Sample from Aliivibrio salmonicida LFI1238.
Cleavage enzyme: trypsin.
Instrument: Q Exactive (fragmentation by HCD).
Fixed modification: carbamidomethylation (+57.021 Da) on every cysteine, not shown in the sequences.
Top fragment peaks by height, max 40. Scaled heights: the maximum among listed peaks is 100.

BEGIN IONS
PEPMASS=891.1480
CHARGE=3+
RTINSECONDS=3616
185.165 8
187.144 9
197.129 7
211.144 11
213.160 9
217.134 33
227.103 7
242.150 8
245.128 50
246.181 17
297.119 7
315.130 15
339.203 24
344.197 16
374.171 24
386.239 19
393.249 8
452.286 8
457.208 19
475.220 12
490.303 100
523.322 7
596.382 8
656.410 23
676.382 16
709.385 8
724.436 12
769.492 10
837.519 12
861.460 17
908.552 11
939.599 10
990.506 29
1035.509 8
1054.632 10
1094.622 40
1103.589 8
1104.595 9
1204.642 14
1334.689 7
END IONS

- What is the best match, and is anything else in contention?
  KSGLPLQLAGEPFETIENAWPFVK - 99%

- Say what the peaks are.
  y3^2 197.129; int LP 211.144; int PF-CO 217.134; int EP 227.103; b5^2 242.150; int PF 245.128; y2 246.181; int ENA-H2O 297.119; int ENA 315.130; int PLQ 339.203; int PFV 344.197; int EPF 374.171; b4 386.239; y3 393.249; int LPLQ 452.286; int PFET 475.220; y4 490.303; int PLQLA 523.322; b6 596.382; y5 676.382; b7 724.436; b8 837.519; y7 861.460; b9 908.552; y8 990.506; b11 1094.622; y9 1103.589; y9 iso1 1104.595; y10 1204.642

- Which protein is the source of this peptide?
  Amino acid ABC transporter,substrate-binding protein (VSAL_I0008, B6EP45), residues 189 to 212.

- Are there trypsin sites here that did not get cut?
  Missed sites: 1, after K1.